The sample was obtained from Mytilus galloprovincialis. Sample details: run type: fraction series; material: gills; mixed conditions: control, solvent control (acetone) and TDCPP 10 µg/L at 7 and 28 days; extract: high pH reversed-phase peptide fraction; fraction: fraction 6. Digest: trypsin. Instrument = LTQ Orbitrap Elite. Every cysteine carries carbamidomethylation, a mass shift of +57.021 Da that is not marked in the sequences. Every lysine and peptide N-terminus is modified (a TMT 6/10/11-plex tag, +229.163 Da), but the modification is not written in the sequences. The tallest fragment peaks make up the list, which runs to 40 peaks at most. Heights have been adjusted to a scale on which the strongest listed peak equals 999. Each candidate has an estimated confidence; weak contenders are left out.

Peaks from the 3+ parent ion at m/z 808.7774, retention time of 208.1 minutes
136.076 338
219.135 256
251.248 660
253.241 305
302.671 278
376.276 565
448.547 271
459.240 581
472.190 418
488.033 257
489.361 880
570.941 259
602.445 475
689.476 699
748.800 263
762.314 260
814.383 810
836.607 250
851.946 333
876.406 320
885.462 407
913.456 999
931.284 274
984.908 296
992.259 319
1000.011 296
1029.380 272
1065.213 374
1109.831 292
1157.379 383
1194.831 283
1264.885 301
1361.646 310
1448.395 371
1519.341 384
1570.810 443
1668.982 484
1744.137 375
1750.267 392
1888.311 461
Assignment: NDPGGSGVLGYDQFVSLLK
Confidence: 0.90
Modified residues: only the fixed ones
Calculated monoisotopic mass: 2423.3102 Da
Share of listed intensity explained: 37%
Backbone bonds with an ion: 8 of 18
Taxon: Mytilus galloprovincialis
Observed mass: 2423.310 Da
Residues the ladder does not order: N1-D2, P3-G7, L9-D12, Q13-V15
Peak assignments:
- 136.08: Y immonium
- 376.28: y(1)
- 459.24: b(2)
- 489.36: y(2)
- 602.45: y(3)
- 689.48: y(4)
- 814.38: b(7)
- 885.46: a(8)
- 913.46: b(8)
- 1361.65: b(12)